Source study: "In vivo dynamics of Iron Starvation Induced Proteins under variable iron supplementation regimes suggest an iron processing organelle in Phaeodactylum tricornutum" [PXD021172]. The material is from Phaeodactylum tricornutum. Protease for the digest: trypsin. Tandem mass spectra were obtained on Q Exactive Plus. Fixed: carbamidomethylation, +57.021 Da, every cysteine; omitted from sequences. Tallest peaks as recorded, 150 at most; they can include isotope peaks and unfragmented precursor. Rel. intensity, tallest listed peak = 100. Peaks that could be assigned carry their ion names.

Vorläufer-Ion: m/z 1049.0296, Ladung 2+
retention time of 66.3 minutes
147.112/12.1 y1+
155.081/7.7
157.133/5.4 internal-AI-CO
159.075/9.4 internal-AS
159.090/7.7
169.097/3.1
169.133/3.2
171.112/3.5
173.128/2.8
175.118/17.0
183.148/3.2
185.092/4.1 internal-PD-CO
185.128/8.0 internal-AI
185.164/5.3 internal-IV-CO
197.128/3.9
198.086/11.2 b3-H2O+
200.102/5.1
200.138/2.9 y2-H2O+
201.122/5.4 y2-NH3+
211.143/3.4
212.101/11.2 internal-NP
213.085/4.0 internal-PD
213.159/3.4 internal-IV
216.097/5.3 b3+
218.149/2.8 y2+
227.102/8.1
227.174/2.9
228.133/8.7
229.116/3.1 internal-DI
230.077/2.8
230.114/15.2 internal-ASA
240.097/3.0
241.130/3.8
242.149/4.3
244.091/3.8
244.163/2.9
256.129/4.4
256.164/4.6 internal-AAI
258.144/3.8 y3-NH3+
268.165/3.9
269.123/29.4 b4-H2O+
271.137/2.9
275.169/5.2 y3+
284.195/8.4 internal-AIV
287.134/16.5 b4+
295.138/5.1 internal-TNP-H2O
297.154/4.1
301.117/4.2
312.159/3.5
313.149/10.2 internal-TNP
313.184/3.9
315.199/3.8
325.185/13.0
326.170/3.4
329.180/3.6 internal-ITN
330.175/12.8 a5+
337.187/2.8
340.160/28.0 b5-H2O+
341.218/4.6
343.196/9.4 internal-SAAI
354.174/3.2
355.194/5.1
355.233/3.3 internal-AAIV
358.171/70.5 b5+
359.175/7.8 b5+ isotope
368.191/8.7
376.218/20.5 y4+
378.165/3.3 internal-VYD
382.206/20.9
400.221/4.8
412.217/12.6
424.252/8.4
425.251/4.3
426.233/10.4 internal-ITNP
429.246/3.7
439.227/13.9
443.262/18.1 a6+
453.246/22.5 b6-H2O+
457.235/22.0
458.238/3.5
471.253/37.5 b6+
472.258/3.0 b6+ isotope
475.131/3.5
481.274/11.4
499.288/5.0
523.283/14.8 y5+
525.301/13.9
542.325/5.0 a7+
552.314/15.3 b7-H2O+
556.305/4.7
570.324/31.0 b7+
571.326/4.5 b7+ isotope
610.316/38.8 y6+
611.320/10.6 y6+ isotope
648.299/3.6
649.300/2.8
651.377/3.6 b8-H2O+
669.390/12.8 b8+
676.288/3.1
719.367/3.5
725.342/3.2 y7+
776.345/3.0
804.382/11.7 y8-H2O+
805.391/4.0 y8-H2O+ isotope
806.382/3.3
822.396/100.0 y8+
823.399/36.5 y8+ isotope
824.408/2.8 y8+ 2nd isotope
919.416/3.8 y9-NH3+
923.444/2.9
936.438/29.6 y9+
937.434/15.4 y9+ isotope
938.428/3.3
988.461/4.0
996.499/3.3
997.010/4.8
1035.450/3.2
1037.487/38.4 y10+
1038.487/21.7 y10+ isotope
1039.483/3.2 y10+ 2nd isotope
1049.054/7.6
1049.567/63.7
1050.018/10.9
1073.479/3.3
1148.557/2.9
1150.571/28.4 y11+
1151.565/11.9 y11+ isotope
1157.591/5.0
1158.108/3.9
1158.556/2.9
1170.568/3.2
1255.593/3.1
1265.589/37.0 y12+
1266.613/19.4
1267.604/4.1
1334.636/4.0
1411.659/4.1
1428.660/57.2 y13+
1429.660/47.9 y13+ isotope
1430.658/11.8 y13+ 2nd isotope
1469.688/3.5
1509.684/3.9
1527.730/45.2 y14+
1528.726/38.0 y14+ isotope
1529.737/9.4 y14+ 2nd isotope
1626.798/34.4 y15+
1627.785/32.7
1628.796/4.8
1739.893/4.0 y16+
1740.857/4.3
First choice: GASAAIVVYDITNPDSFTGAK - 0.99
Molecular formula: C93H145N23O32; Error: +1.0 ppm; Bond coverage: 18 of 20; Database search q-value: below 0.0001; Protein: Uncharacterized protein (Rab5a, B7FSB0); Neutral mass: 2096.045 Da